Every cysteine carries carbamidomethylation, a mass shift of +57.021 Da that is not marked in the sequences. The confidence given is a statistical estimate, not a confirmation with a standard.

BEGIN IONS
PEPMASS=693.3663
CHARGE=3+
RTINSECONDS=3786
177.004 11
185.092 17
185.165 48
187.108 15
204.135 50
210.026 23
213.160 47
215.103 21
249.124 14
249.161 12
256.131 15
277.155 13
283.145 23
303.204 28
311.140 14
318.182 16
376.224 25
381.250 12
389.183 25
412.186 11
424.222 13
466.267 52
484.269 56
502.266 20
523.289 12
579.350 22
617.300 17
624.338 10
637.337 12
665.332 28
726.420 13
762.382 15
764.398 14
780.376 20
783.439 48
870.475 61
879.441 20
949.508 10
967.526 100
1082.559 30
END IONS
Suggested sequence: VLYFTSSVVDPSGFIYVGK
Estimated confidence: 0.99
PTMs: none
Share of listed intensity explained: 84%
Bonds covered: 13 of 18
Source protein: NFACT RNA-binding domain-containing protein (FUG_LOCUS323948, A0A4U9EVK0)
Protein's organism: Gibberella zeae
Neutral mass: 2077.077 Da
Ion assignments:
m/z 204.135: y2 +GK
m/z 303.204: y3 +V
m/z 466.267: y4 +Y
m/z 579.350: y5 +I
m/z 726.420: y6 +F
m/z 783.439: y7 +G
m/z 870.475: y8 +S
m/z 967.526: y9 +P
m/z 484.269: y9^2+
m/z 1082.559: y10 +D
m/z 213.160: b2 +VL
m/z 376.224: b3 +Y
m/z 523.289: b4 +F
m/z 624.338: b5 +T
m/z 187.108: y2-NH3
m/z 949.508: y9-H2O
m/z 185.165: a2
m/z 185.092: PS internal
m/z 215.103: VD internal
m/z 249.124: FT internal
m/z 249.161: LY-CO internal
m/z 277.155: LY internal
m/z 283.145: YF-CO internal
m/z 311.140: YF internal
m/z 318.182: GFI internal
m/z 389.183: PSGF internal
m/z 412.186: YFT internal
m/z 424.222: LYF internal
m/z 502.266: PSGFI internal
m/z 665.332: PSGFIY internal

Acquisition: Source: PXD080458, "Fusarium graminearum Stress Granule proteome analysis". This one is from Fusarium graminearum. Conditions of this sample: extract: stress granule-enriched fraction. Proteolytic enzyme: trypsin. Spectra from Q Exactive.